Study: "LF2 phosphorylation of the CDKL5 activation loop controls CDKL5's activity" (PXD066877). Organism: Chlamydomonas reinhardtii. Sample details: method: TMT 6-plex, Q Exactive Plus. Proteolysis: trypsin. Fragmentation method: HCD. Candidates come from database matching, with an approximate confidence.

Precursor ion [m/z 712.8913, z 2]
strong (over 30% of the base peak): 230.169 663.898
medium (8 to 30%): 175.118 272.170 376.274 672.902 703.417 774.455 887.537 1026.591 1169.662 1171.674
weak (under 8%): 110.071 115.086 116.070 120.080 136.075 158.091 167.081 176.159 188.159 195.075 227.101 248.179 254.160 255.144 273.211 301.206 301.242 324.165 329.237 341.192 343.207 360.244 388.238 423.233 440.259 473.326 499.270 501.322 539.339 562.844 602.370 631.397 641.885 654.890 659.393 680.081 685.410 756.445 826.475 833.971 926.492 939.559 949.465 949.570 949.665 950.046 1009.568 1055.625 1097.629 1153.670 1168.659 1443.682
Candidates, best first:
  (tmt)-ASLTTALVS(ph)PR - 99%
Calculated mass: 1423.7639 Da
Share of listed intensity explained: 66%
Backbone bonds with an ion: 9 of 10
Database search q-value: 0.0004
Order taken from the database: V8-S9
Labelled peaks:
158.09	y1-NH3+
175.12	y1+
230.17	whole tag
254.16	y2-H2O+
255.14	y2-NH3+
272.17	y2+
273.21	a1+
301.21	b1+
341.19	y3-H3PO4+
360.24	a2+
388.24	b2+
440.26	y4-H3PO4+
473.33	a3+
501.32	b3+
602.37	b4+
663.90	precursor-H3PO4++
685.41	b5-H2O+
703.42	b5+
756.45	b6-H2O+
774.46	b6+
826.48	y8-H3PO4+
887.54	b7+
939.56	y9-H3PO4+
1026.59	y10-H3PO4+
1055.63	b9-H3PO4+